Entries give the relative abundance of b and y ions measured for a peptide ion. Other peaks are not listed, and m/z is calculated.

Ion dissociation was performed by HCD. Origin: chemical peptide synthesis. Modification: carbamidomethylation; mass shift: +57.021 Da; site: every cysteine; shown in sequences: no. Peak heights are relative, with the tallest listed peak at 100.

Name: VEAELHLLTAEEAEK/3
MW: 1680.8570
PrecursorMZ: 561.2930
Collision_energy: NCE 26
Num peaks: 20
147.113 2 y1
229.118 22 b2
276.155 1 y2
300.155 2 b3
340.174 2 b6 2+
347.193 2 y3
396.716 3 b7 2+
476.235 2 y4
570.798 8 y10 2+
605.278 2 y5
627.340 8 y11 2+
676.315 4 y6
679.341 2 b6
691.862 5 y12 2+
727.380 100 y13 2+
777.362 10 y7
791.902 46 y14 2+
890.447 9 y8
1003.531 7 y9
1140.589 2 y10

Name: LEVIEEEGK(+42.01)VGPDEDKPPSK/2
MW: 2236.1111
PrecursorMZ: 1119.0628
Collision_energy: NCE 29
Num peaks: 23
243.134 30 b2
331.198 5 y3
342.202 39 b3
428.250 75 y4
455.286 3 b4
556.345 24 y5
584.329 5 b5
671.372 4 y6
713.372 9 b6
800.415 11 y7
827.402 4 y15 2+
842.414 4 b7
891.923 4 y16 2+
948.465 10 y17 2+
998.000 3 y18 2+
1012.495 18 y9
1069.541 100 b9
1168.610 46 b10
1225.631 3 b11
1395.711 20 y13
1524.754 4 y14
1653.797 8 y15
1782.839 5 y16

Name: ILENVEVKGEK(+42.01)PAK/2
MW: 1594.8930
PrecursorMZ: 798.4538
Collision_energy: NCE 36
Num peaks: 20
147.113 25 y1
218.150 20 y2
227.175 60 b2
315.203 100 y3
356.218 15 b3
470.261 14 b4
485.308 34 y4
563.827 5 y10 2+
569.329 5 b5
614.351 7 y5
620.848 5 y11 2+
671.372 68 y6
685.370 21 y12 2+
741.912 14 y13 2+
799.467 55 y7
898.536 36 y8
1027.578 48 y9
1126.647 15 y10
1240.690 23 y11
1369.732 19 y12

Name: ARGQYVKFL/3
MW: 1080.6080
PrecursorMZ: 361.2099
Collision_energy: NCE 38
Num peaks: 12
132.102 19 y1
207.116 3 b4 2+
228.146 49 b2
279.170 37 y2
285.167 60 b3
407.265 45 y3
413.226 100 b4
475.764 3 b8 2+
506.334 6 y4
576.289 30 b5
675.357 15 b6
803.452 6 b7

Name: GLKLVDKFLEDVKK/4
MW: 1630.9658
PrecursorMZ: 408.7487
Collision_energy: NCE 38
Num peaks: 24
147.113 100 y1
171.113 11 b2
187.642 59 y3 2+
245.155 2 y4 2+
252.166 3 b7 3+
275.208 80 y2
299.208 10 b3
366.219 5 y6 2+
374.276 24 y3
412.292 46 b4
439.753 6 y7 2+
451.279 3 b8 2+
489.303 19 y4
503.800 4 y8 2+
511.360 9 b5
561.314 4 y9 2+
610.848 2 y10 2+
618.346 24 y5
626.387 7 b6
667.390 2 y11 2+
731.430 22 y6
754.482 1 b7
878.498 14 y7
1121.620 3 y9

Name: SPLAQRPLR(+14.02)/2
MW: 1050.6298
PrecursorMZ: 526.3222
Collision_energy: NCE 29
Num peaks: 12
185.092 14 b2
189.135 100 y1
298.176 34 b3
369.213 43 b4
377.738 9 y6 2+
434.280 9 y7 2+
482.806 12 y8 2+
497.272 31 b5
555.373 33 y4
683.431 10 y5
754.468 12 y6
863.510 51 b8

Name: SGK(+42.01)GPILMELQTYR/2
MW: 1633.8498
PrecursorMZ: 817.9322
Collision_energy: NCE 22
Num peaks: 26
175.119 13 y1
315.166 71 b3
338.182 9 y2
372.188 42 b4
439.230 24 y3
469.241 2 b5
567.289 21 y4
582.325 33 b6
632.342 25 y10 2+
660.853 23 y11 2+
680.373 23 y5
695.409 36 b7
745.905 59 y12 2+
774.416 9 y13 2+
809.415 75 y6
826.449 19 b8
940.456 83 y7
955.492 12 b9
1053.540 67 y8
1068.576 11 b10
1166.624 6 y9
1196.634 12 b11
1263.677 68 y10
1297.682 5 b12
1320.698 100 y11
1460.745 3 b13

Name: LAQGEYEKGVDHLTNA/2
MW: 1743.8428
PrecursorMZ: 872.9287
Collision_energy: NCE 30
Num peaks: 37
185.128 39 b2
204.098 26 y2
305.146 29 y3
313.187 33 b3
370.208 12 b4
418.230 13 y4
499.251 19 b5
538.275 5 b10 2+
555.289 33 y5
595.788 3 b11 2+
623.807 4 y11 2+
662.314 14 b6
664.318 100 b12 2+
670.315 32 y6
688.328 5 y12 2+
716.839 18 y13 2+
720.859 52 b13 2+
769.384 4 y7
771.383 42 b14 2+
780.868 32 y14 2+
791.357 11 b7
816.387 40 y15 2+
826.405 29 y8
828.405 37 b15 2+
919.452 7 b8
954.500 25 y9
976.473 7 b9
1075.542 13 b10
1083.543 20 y10
1190.569 36 b11
1246.606 31 y11
1327.628 26 b12
1375.649 9 y12
1432.670 38 y13
1440.712 11 b13
1541.759 2 b14
1560.729 3 y14

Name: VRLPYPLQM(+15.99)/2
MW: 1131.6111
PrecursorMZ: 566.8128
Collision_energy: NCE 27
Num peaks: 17
166.053 38 y1
256.177 6 b2
294.112 24 y2
363.719 14 b6 2+
369.261 9 b3
407.196 3 y3
420.261 6 b7 2+
466.314 2 b4
484.290 5 b8 2+
504.249 53 y4
629.377 100 b5
667.312 2 y5
726.430 3 b6
764.365 5 y6
839.514 62 b7
877.449 4 y7
967.572 47 b8

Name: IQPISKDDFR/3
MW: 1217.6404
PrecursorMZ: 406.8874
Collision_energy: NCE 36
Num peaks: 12
175.119 15 y1
242.150 7 b2
322.187 100 y2
340.672 1 y5 2+
384.188 6 y6 2+
437.214 17 y3
440.730 2 y7 2+
489.256 1 y8 2+
552.241 15 y4
680.336 10 y5
767.368 61 y6
880.452 17 y7